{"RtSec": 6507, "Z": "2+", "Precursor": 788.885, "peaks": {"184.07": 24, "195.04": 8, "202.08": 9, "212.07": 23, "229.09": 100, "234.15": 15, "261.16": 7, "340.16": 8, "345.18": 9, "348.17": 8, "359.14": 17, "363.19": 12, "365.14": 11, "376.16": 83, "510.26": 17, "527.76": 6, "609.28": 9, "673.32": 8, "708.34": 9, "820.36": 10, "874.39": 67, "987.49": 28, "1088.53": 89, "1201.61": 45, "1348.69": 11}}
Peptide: NNFITISNYFESK (99%)
Modifications: none; Theoretical neutral mass: 1575.7569 Da; Matched intensity: 92%; Measured neutral mass: 1575.755 Da; Residues the ladder does not order: S7-N8, S12-K13
Peak identities: 229.09: b2, 1088.53: y9, 376.16: b3, 874.39: y7, 1201.61: y10, 987.49: y8, 184.07: int SN-18, 212.07: b2-17, 359.14: b3-17, 510.26: y4, 234.15: y2, 363.19: y3, 1348.69: y11, 365.14: int SNY, 202.08: int SN, 345.18: y3-18, 673.32: y5, 348.17: a3, 261.16: int FI

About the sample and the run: The biological material was derived from Mus musculus. The proteins were cleaved with trypsin. Instrument used: Orbitrap Exploris 480. Fragmentation used: HCD.